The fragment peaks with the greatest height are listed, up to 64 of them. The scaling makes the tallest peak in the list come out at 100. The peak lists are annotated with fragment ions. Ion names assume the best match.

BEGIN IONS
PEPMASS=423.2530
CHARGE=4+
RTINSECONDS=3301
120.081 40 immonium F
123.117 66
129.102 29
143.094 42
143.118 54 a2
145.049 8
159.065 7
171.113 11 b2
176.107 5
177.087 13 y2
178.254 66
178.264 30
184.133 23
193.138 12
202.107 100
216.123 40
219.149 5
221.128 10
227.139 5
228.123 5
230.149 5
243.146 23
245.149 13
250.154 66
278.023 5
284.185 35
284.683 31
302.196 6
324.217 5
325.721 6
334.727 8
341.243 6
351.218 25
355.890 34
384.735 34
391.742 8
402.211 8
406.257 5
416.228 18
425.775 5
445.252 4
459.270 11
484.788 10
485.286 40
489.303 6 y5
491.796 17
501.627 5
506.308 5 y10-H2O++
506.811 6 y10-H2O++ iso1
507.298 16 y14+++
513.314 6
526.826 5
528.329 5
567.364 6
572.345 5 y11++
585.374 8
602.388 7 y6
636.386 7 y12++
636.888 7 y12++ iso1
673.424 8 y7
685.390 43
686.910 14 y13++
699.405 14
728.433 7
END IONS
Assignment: AVFTKNLDKALKLASA
Match confidence: 0.99
Not ruled out: none
Modified residues: none | Formula: C77H132N20O22 | Protein match: Retinaldehyde dehydrogenase 3 (ALDH1A3, P47895) | Taxon: Homo sapiens | Stretches of unproven order: A1-V2, N6-K9, K12-A14, S15-A16

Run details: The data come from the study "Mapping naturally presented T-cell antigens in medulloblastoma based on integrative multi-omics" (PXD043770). Sample source (organism): Homo sapiens. Immunopeptidomics atlas of medulloblastoma: HLA class I and class II peptides were immunoprecipitated from tumors of patients and sequenced by LC-MS/MS to find tumor-associated antigens, compared against a benign immunopeptidome database and integrated with transcriptomic and epigenetic data. Each tumor gives HLA class I and, for some, class II eluates, often with repeated injections. Sample conditions: material: brain tumor tissue; clinical group: medulloblastoma; extract: HLA class II immunoprecipitation (Tü39 and L243). The spectra come from peptides that were not subjected to protease digestion. Run on Orbitrap Fusion Lumos, fragmented with HCD.